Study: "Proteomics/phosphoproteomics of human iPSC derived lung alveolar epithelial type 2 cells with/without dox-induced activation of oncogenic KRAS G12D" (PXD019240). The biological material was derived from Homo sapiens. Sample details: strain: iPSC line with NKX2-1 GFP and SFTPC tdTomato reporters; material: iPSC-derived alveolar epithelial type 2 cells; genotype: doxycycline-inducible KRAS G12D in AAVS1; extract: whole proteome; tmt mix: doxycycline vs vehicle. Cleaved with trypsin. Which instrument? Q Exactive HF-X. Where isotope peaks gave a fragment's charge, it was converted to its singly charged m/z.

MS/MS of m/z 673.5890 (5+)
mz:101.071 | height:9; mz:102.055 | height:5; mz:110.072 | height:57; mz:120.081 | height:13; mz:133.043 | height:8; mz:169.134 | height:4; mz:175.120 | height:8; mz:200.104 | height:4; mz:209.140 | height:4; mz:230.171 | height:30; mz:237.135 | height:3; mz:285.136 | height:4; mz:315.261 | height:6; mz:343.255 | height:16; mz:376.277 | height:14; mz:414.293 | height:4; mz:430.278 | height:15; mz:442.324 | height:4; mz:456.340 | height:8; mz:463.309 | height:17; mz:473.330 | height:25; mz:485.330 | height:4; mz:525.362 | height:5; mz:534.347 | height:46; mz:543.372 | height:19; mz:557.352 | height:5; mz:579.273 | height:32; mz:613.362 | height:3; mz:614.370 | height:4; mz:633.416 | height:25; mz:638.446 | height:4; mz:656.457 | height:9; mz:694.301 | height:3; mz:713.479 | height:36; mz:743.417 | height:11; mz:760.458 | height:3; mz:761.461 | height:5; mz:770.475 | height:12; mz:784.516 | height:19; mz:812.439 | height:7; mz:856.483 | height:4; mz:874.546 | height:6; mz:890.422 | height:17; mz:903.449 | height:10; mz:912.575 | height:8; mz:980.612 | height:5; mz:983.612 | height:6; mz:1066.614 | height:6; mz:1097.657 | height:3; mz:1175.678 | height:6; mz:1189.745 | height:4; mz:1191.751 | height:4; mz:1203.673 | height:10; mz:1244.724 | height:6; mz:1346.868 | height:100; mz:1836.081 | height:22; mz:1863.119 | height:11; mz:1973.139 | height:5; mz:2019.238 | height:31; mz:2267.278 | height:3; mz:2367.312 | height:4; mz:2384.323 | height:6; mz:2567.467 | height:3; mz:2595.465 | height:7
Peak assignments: y1 376.277 | y2 463.309 | y3 534.347 | y4 633.416 | y5 770.475 | y7 980.612 | y13 1836.081 | y14 1973.139 | y16 2267.278 | b1 343.255 | b2 456.340 | b3 543.372 | b4 656.457 | b5 713.479 | b6 784.516 | b7 912.575 | b8 983.612 | b9 1097.657 | b10 1244.724 | b18 2384.323 | b3-H2O 525.362 | b4-H2O 638.446 | b18-NH3 2367.312 | a1 315.261 | int(AQ) 200.104 | int(HV-CO) 209.140 | int(HV) 237.135 | int(FH) 285.136 | Imm-Q 101.071 | Imm-E 102.055 | Imm-H 110.072 | Imm-F 120.081 | intact tag 230.171
Interpretation: (tmt)-LLSLGAQANFFHPEK(tmt)GNTPLHVASK(tmt)
Estimated confidence: secure
Could also be: none
Formula: C146[13C]12H250N37[15N]3O40 | Calculated mass: 3362.9072 Da | Matched intensity: 54% | Protein: ARF GTPase-activating protein GIT2 (GIT2, Q14161) | Measured neutral mass: 3362.909 Da | Order not fixed by the main ion series: P13-T18, P19-L20